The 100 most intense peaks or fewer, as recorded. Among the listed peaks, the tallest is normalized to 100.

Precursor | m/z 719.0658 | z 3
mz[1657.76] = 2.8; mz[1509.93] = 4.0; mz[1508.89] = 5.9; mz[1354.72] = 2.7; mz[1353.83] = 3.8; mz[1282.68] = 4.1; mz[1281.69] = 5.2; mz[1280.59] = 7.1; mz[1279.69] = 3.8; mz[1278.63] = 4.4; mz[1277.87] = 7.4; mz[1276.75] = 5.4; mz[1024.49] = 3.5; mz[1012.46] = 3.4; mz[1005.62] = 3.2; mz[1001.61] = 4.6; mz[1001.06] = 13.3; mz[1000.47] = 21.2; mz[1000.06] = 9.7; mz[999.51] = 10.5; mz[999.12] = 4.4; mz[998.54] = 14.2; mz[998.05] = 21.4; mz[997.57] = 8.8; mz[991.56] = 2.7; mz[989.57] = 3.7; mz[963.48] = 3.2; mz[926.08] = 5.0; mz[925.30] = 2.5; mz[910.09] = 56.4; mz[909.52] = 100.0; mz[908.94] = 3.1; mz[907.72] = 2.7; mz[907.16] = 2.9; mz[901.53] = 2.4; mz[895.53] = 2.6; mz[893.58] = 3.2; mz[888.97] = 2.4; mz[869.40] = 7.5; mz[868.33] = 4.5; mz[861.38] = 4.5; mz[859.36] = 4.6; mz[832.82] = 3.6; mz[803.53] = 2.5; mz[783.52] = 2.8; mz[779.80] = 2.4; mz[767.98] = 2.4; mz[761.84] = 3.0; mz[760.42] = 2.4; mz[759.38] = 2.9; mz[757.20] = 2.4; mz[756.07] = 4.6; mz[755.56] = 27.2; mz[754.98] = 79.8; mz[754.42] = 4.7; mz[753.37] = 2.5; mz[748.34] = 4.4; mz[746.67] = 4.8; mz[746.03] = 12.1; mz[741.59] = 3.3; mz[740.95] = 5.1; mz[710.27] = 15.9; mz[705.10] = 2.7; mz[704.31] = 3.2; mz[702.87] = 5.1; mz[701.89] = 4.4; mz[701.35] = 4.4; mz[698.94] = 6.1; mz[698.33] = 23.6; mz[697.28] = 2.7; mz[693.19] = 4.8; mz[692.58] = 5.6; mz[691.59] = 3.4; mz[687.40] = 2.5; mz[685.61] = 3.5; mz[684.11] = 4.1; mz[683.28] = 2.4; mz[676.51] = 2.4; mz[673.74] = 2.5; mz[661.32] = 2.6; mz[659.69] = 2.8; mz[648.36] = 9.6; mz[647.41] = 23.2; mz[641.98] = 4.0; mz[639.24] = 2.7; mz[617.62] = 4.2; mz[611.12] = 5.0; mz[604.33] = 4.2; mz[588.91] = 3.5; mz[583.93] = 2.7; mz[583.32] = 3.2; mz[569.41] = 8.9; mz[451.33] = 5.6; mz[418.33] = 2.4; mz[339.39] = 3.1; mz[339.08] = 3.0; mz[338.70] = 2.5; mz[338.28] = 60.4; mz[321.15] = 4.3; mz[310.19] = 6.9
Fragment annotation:
y2: 338.28
y5: 647.41
b1: 418.33
b3: 604.33
b7(2+): 698.33
b8: 1508.89
b8(2+): 754.98
b9(2+): 803.53
b11(2+): 909.52
b8-H2O(2+): 746.03
y5+i: 648.36
b8+i: 1509.93
Plausible peptides: {"[+304.2071]-LGEK[+304.2071]EETIPPDYR": 0.99}
PTMs: a TMTpro tag on the N-terminus and a TMTpro tag on K4
Elemental formula: C84[13C]14H157N19[15N]4O30
Share of listed intensity explained: 40%
Bonds covered: 6 of 12
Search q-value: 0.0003
Source protein: Calpastatin (CAST, P20810)
Organism: Homo sapiens
Neutral mass: 2154.176 Da
Order not fixed by the main ion series: G2-E3, K4-T7, P10-D11, Y12-R13

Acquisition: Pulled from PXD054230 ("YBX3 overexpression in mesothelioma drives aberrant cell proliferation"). Organism(s): Homo sapiens. Conditions of this sample: material: cultured cells; mixed conditions: mesothelioma patient-derived cell lines 7T, 8T, 13T and healthy primary control cells. The enzyme used for digestion was trypsin. Precursors were fragmented using CID; instrument: Orbitrap Fusion Lumos. Fragment tolerance: 0.5 m/z.